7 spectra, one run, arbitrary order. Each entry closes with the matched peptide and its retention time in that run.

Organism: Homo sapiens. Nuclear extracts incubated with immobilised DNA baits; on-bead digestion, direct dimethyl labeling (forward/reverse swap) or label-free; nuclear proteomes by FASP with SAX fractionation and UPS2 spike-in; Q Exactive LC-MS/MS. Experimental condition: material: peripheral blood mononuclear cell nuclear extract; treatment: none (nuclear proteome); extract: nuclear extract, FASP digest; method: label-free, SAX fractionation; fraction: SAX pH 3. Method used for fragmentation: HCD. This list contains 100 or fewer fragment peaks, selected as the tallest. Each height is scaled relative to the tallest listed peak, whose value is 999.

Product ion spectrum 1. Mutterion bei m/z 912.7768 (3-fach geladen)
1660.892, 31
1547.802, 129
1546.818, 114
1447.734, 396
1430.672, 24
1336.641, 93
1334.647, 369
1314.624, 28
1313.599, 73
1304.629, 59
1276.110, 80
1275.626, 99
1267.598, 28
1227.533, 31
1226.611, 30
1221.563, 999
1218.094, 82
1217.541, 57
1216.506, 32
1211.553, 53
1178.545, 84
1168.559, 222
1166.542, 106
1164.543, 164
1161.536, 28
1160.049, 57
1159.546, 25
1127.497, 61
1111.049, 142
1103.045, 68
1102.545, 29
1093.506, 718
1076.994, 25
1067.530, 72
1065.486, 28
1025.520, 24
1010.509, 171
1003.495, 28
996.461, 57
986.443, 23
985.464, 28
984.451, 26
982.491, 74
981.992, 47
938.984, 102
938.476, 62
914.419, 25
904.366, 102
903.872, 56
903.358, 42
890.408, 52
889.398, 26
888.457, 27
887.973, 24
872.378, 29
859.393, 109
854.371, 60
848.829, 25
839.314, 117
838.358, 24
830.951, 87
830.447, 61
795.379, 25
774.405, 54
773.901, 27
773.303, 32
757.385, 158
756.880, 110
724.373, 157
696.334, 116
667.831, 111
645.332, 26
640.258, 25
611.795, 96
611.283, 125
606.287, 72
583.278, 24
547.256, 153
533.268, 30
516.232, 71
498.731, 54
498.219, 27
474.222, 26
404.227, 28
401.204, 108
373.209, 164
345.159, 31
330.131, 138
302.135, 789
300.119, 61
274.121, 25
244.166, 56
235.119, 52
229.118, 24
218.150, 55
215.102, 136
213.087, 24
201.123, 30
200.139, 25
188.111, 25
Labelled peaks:
404.227,y3 +QTR
533.268,y4 +E
696.334,y5 +Y
859.393,y6 +Y
996.461,y7 +H
498.731,y7²⁺
1093.506,y8 +P
547.256,y8²⁺
1164.543,y9 +A
1221.563,y10 +G
611.283,y10²⁺
1334.647,y11 +I
667.831,y11²⁺
1447.734,y12 +L
724.373,y12²⁺
1546.818,y13 +V
773.901,y13²⁺
830.447,y14²⁺ +L
887.973,y15²⁺ +D
938.476,y16²⁺ +T
981.992,y17²⁺ +S
1010.509,y18²⁺ +G
1067.530,y19²⁺ +N
1111.049,y20²⁺ +S
1168.559,y21²⁺ +D
1218.094,y22²⁺ +V
1275.626,y23²⁺ +D
302.135,b3 +SVD
401.204,b4 +V
516.232,b5 +D
1102.545,b21²⁺
1159.546,y21-H2O²⁺
1160.049,y21-NH3²⁺
498.219,b5-H2O
373.209,a4
201.123,int(DL-CO)
215.102,int(VD)
229.118,int(DL)
235.119,int(PH)
330.131,int(DVD)
830.951,y14²⁺ iso1
938.984,y16²⁺ iso1
982.491,y17²⁺ iso1
1103.045,b21²⁺ iso1
Candidates, best first:
1. SVDVDSNGSTDLVLIGAPHYYEQTR 0.99
Recorded at 140.5 min

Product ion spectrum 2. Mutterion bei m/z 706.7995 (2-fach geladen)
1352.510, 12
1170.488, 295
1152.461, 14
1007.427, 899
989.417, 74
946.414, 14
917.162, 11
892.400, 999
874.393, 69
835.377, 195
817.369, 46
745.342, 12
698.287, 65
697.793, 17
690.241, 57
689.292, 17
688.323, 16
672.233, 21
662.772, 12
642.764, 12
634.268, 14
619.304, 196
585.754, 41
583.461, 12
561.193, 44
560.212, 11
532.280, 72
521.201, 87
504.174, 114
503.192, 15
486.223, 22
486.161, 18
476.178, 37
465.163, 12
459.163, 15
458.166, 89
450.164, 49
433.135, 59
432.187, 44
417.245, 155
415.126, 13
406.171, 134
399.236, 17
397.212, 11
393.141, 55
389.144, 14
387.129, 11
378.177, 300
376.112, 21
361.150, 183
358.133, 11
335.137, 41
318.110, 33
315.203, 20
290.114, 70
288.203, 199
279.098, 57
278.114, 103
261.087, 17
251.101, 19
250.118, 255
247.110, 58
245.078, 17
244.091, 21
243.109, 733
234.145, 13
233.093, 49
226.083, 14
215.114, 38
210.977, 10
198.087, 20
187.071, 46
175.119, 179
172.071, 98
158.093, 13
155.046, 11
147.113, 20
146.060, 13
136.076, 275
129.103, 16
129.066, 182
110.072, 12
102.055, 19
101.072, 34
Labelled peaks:
175.119,y1 +R
288.203,y2 +L
417.245,y3 +E
532.280,y4 +D
619.304,y5 +S
835.377,y7 +ES
892.400,y8 +G
1007.427,y9 +D
1170.488,y10 +Y
585.754,y10²⁺
642.764,y11²⁺ +N
129.066,b2 +AG
243.109,b3 +N
406.171,b4 +Y
521.201,b5 +D
158.093,y1-NH3
399.236,y3-H2O
688.323,y6-H2O
817.369,y7-H2O
874.393,y8-H2O
989.417,y9-H2O
662.772,y12-NH3²⁺
226.083,b3-NH3
389.144,b4-NH3
503.192,b5-H2O
504.174,b5-NH3
560.212,b6-H2O
561.193,b6-NH3
690.241,b7-NH3
101.072,a2
215.114,a3
378.177,a4
697.793,p-H2O²⁺
698.287,p-NH3²⁺
172.071,int(GN)
187.071,int(GE)
245.078,int(DE)
250.118,int(NY-CO)
251.101,int(YD-CO)
278.114,int(NY)
279.098,int(YD)
335.137,int(GNY)
393.141,int(NYD)
450.164,int(GNYD)
465.163,int(YDGE)
102.055,imm(E)
136.076,imm(Y)
Candidates, best first:
1. AGNYDGESSDELR 0.99
Recorded at 23.3 min

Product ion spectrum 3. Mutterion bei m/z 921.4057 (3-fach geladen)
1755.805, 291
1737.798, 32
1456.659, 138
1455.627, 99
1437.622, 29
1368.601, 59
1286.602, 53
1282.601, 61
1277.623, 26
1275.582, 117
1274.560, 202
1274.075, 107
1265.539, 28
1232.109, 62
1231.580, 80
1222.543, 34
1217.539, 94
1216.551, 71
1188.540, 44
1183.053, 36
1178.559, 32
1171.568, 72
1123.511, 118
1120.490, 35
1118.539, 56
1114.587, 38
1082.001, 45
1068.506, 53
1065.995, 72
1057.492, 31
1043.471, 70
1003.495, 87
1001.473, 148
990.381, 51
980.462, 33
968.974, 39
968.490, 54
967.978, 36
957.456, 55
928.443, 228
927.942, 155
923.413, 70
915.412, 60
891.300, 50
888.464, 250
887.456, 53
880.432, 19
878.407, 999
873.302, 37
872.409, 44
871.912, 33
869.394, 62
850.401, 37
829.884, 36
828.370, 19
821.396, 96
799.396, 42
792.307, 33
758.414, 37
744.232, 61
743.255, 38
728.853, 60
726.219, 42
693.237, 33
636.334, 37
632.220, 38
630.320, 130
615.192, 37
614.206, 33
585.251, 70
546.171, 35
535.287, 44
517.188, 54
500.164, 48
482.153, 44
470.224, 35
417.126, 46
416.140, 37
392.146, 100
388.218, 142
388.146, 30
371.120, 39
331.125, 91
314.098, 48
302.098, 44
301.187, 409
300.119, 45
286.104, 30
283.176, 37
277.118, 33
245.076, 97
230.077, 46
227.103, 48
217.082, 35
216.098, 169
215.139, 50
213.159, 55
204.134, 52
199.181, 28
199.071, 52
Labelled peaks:
204.134,y2 +GK
301.187,y3 +P
388.218,y4 +S
535.287,y5 +F
636.334,y6 +T
799.396,y7 +Y
928.443,y8 +E
1043.471,y9 +D
1171.568,y10 +K
1286.602,y11 +D
728.853,y13²⁺ +GL
829.884,y15²⁺ +SD
1755.805,y16 +P
878.407,y16²⁺
927.942,y17²⁺ +V
1001.473,y18²⁺ +F
1065.995,y19²⁺ +E
1123.511,y20²⁺ +D
1216.551,y22²⁺ +GE
216.098,b2 +TN
331.125,b3 +D
388.146,b4 +G
517.188,b5 +E
632.220,b6 +D
283.176,y3-H2O
1737.798,y16-H2O
869.394,y16-H2O²⁺
1057.492,y19-NH3²⁺
1265.539,y23-NH3²⁺
199.071,b2-NH3
314.098,b3-NH3
371.120,b4-NH3
500.164,b5-NH3
614.206,b6-H2O
615.192,b6-NH3
743.255,b7-H2O
744.232,b7-NH3
891.300,b8-NH3
217.082,int(ED-CO)
230.077,int(ND)
245.076,int(ED)
277.118,int(EF)
300.119,int(PSD)
302.098,int(DGE)
392.146,int(DEF)
416.140,int(NDGE)
417.126,int(DGED)
470.224,int(PSDGL)
585.251,int(PSDGLD)
Candidates, best first:
1. TNDGEDEFVPSDGLDKDEYTFSPGK 0.99
Recorded at 124.2 min

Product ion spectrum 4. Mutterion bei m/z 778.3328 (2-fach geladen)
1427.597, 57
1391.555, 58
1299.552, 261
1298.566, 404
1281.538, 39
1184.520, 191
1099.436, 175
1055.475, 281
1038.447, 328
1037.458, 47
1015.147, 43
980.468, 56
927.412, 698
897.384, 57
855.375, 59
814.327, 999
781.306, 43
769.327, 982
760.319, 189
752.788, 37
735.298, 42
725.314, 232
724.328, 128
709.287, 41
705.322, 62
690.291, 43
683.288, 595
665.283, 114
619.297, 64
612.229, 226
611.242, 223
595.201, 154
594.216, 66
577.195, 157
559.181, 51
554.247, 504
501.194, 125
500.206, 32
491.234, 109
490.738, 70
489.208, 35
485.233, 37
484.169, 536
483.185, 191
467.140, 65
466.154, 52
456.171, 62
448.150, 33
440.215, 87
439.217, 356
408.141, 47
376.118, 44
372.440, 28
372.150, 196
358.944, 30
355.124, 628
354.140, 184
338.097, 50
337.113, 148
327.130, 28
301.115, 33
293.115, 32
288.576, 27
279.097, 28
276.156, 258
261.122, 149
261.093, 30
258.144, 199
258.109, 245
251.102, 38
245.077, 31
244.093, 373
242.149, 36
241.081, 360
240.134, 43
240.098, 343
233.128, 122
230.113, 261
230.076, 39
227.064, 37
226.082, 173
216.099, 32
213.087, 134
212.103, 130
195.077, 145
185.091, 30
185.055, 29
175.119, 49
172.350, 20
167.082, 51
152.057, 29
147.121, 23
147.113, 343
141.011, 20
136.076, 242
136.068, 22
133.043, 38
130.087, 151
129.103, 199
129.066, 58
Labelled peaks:
147.113,y1 +K
276.156,y2 +E
439.217,y3 +Y
554.247,y4 +D
683.288,y5 +E
814.327,y6 +M
927.412,y7 +L
1055.475,y8 +Q
1184.520,y9 +E
1298.566,y10 +N
1427.597,y11 +E
258.109,b2 +QE
372.150,b3 +N
501.194,b4 +E
129.103,y1-H2O
130.087,y1-NH3
258.144,y2-H2O
665.283,y5-H2O
1037.458,y8-H2O
1038.447,y8-NH3
1281.538,y10-NH3
240.098,b2-H2O
241.081,b2-NH3
354.140,b3-H2O
355.124,b3-NH3
483.185,b4-H2O
484.169,b4-NH3
611.242,b5-H2O
612.229,b5-NH3
724.328,b6-H2O
725.314,b6-NH3
855.375,b7-H2O
1099.436,b9-H2O
1391.555,b11-H2O
230.113,a2
769.327,p-H2O²⁺
216.099,int(EN-CO)
226.082,int(EN-H2O)
227.064,int(ED-H2O)
242.149,int(QL)
244.093,int(EN)
245.077,int(ED)
251.102,int(DY-CO)
261.093,int(ME)
279.097,int(DY)
293.115,int(YE)
376.118,int(MED)
408.141,int(EDY)
485.233,int(NEQL)
136.076,imm(Y)
Candidates, best first:
1. QENEQLMEDYEK 0.99
Recorded at 45.4 min

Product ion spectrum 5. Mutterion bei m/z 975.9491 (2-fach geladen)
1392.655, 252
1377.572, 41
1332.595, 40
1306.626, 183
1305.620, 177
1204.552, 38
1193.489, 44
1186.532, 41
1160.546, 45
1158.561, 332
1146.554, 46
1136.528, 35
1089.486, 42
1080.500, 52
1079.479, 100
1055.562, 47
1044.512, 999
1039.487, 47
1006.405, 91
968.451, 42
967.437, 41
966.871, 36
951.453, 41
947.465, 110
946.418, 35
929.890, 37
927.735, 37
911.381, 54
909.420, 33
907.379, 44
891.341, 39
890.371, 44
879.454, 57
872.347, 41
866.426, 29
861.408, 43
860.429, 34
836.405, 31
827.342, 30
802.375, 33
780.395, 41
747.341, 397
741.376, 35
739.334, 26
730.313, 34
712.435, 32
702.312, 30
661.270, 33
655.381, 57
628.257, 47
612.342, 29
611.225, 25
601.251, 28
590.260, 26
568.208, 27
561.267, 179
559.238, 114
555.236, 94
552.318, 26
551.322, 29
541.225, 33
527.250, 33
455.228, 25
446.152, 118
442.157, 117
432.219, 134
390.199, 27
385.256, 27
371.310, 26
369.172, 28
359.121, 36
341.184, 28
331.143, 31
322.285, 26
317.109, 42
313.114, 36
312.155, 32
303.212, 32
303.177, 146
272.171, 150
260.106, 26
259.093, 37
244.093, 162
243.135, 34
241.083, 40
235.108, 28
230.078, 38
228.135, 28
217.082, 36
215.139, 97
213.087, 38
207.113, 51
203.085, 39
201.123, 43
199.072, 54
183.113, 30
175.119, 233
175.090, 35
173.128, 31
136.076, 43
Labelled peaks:
175.119,y1 +R
303.177,y2 +Q
432.219,y3 +E
561.267,y4 +E
747.341,y5 +W
860.429,y6 +L
947.465,y7 +S
1044.512,y8 +P
1158.561,y9 +N
1305.620,y10 +F
1392.655,y11 +S
201.123,b2 +IS
559.238,b5 +DNE
907.379,b8 +SFN
1204.552,b11 +PSL
730.313,y5-NH3
183.113,b2-H2O
541.225,b5-H2O
628.257,b6-H2O
1186.532,b11-H2O
173.128,a2
967.437,p-NH3²⁺
199.072,int(ES-H2O)
207.113,int(SF-CO)
217.082,int(ES)
230.078,int(DN)
235.108,int(SF)
241.083,int(EE-H2O)
244.093,int(NE)
259.093,int(EE)
317.109,int(SDN)
359.121,int(DNE)
446.152,int(SDNE)
1306.626,y10 iso1
Candidates, best first:
1. ISDNESFNPSLWEEQR 0.99
Recorded at 122.1 min

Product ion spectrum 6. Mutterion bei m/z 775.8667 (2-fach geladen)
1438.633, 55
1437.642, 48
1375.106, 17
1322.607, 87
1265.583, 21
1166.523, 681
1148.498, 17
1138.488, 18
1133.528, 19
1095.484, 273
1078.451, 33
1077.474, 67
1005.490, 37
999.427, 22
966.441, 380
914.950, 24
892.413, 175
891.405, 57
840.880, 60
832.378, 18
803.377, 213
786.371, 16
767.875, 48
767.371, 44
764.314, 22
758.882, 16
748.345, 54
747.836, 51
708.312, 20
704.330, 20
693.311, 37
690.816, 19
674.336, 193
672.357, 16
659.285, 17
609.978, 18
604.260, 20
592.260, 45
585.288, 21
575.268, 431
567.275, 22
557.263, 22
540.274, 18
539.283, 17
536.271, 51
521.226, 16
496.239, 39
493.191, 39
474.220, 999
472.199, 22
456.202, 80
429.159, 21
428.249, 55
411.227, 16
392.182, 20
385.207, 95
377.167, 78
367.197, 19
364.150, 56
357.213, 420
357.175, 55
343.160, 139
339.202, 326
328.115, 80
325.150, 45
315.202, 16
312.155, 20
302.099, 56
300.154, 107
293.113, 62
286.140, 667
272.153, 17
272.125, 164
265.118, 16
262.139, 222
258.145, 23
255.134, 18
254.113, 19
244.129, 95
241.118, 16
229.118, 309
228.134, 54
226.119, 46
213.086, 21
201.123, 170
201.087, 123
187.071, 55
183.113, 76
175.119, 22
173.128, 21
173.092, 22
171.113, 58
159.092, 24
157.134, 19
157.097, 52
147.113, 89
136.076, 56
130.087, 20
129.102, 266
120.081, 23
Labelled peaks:
147.113,y1 +K
262.139,y2 +D
377.167,y3 +D
474.220,y4 +P
575.268,y5 +T
674.336,y6 +V
803.377,y7 +E
966.441,y8 +Y
1095.484,y9 +E
1166.523,y10 +A
1265.583,y11 +V
1322.607,y12 +G
1437.642,y13 +D
229.118,b2 +LD
286.140,b3 +G
385.207,b4 +V
585.288,b6 +AE
748.345,b7 +Y
129.102,y1-H2O
130.087,y1-NH3
244.129,y2-H2O
1077.474,y9-H2O
1078.451,y9-NH3
367.197,b4-H2O
567.275,b6-H2O
201.123,a2
258.145,a3
357.213,a4
157.097,int(GV)
171.113,int(VA)
173.092,int(AE-CO)
201.087,int(AE)
213.086,int(PD)
228.134,int(GVA)
265.118,int(EY-CO)
272.125,int(DGV)
293.113,int(EY)
300.154,int(VAE)
328.115,int(PDD)
343.160,int(DGVA)
357.175,int(GVAE)
364.150,int(AEY)
392.182,int(YEV)
429.159,int(TPDD)
493.191,int(AEYE)
521.226,int(EYEV)
136.076,imm(Y)
1438.633,y13 iso1
Candidates, best first:
1. LDGVAEYEVTPDDK 0.99
Recorded at 64.2 min

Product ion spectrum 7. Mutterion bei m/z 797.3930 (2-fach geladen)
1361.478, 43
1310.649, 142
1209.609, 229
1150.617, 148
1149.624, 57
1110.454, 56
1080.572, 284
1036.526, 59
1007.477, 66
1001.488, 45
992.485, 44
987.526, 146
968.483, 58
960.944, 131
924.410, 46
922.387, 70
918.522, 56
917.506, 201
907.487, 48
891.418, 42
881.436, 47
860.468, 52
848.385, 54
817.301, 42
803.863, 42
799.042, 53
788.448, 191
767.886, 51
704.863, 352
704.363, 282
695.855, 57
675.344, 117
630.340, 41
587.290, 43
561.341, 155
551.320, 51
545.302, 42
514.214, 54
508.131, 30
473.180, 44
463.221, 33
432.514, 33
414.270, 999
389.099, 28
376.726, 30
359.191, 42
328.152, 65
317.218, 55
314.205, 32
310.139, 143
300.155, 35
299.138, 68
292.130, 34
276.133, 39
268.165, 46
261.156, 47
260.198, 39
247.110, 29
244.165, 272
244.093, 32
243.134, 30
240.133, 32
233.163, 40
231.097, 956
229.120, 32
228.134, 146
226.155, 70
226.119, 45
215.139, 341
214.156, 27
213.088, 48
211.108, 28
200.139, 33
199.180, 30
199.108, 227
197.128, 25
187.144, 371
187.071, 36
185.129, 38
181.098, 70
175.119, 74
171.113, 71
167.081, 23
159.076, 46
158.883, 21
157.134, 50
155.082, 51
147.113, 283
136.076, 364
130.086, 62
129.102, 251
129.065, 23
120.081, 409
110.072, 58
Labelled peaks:
147.113,y1 +K
260.198,y2 +L
317.218,y3 +G
414.270,y4 +P
561.341,y5 +F
917.506,y8 +ENL
1080.572,y9 +Y
1209.609,y10 +E
1310.649,y11 +T
704.363,y12²⁺ +P
187.071,b2 +AD
514.214,b5 +PTE
129.102,y1-H2O
130.086,y1-NH3
159.076,a2
268.165,int(PGL)
310.139,int(PTE-H2O)
328.152,int(PTE)
120.081,imm(F)
136.076,imm(Y)
704.863,y12²⁺ iso1
Candidates, best first:
1. ADPTEYENLFPGLK 0.99
Recorded at 163.9 min